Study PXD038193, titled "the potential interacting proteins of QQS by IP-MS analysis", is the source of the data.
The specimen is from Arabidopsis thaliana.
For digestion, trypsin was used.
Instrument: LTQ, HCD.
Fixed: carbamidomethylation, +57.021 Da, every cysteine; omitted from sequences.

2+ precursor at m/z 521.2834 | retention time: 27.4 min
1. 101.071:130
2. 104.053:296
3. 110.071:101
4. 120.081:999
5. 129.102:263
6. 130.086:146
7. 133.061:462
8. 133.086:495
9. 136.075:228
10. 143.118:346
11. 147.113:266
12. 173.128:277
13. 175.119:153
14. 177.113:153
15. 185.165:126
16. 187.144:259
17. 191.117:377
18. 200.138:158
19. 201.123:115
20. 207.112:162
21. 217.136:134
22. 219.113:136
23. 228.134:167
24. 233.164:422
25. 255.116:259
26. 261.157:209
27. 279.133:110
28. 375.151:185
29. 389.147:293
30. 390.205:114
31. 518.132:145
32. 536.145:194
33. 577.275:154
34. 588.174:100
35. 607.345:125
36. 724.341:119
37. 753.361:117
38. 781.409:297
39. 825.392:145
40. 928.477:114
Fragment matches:
* 147.113 = y1 +K
* 607.345 = y5
* 781.409 = y7 +SS
* 928.477 = y8 +F
* 261.157 = b2 +IF
* 129.102 = y1-H2O
* 130.086 = y1-NH3
* 233.164 = a2
* 120.081 = imm F
* 136.075 = imm Y
Possible sequences:
1. IFSSPSYLK [0.98]
PTMs: none | Elemental formula: C50H76N10O14 | Error: -1.9 ppm | Matched intensity: 34% | Precursor neutral mass: 1040.552 Da | Order taken from the database: P5-L8